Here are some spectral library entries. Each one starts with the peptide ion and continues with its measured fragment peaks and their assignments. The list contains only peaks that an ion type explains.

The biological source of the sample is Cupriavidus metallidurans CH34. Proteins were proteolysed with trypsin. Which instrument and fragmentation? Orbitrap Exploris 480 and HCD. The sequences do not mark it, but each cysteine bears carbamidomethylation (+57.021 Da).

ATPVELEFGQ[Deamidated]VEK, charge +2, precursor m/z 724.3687
173.092 201 "b(2)"
252.135 133 "b(3)-H2O"
258.145 181 "y(2)-H2O"
276.156 203 "y(2)"
326.170 622 "internal PVE"
375.222 165 "y(3)"
439.256 214 "internal PVEL"
543.281 110 "y(5)-H2O"
561.291 361 "y(5)"
568.300 170 "internal PVELE"
638.329 337 "y(11)^2"
708.358 394 "y(6)"
715.367 99 "precursor-H2O^2"
837.403 418 "y(7)"
887.456 99 "b(8)"
950.484 473 "y(8)"
1061.515 121 "y(9)-H2O"
1079.530 999 "y(9)"
1178.600 285 "y(10)"
1275.639 303 "y(11)"
Assignment confidence: 0.95

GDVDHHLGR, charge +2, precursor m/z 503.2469
110.071 999 "immonium H"
173.056 92 "b(2)"
175.119 516 "y(1)"
232.140 311 "y(2)"
241.646 179 "y(4)^2"
310.175 514 "y(5)^2"
345.224 346 "y(3)"
367.687 132 "y(6)^2"
408.218 102 "y(7)-H2O^2"
417.222 153 "y(7)^2"
465.256 83 "y(4)-NH3"
482.284 652 "y(4)"
494.241 99 "precursor-H2O^2"
494.747 99 "precursor-H2O^2 M+1"
496.214 154 "a(5)"
524.209 117 "b(5)"
619.343 335 "y(5)"
734.369 329 "y(6)"
Assignment confidence: 0.99

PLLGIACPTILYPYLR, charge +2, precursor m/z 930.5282
175.119 660 "y(1)"
183.149 999 "a(2)"
211.144 891 "b(2)"
242.150 227 "internal GIA"
381.250 509 "b(4)"
548.318 214 "y(4)"
1135.651 958 "y(9)"
1295.692 469 "y(10)"
1366.725 735 "y(11)"
1536.831 483 "y(13)"
Assignment confidence: 0.99

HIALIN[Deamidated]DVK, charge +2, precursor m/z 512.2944
110.071 999 "immonium H"
129.102 494 "y(1)-H2O"
130.087 441 "y(1)-NH3"
147.113 621 "y(1)"
223.155 949 "a(2)"
246.182 451 "y(2)"
251.151 423 "b(2)"
304.177 93 "b(3)-H2O"
322.188 146 "b(3)"
344.146 92 "internal IN[Deamidated]D"
435.271 217 "b(4)"
476.235 364 "y(4)"
548.360 79 "b(5)"
589.313 119 "y(5)"
773.440 261 "y(7)"
778.400 98 "b(7)"
886.507 113 "y(8)"
Assignment confidence: 0.95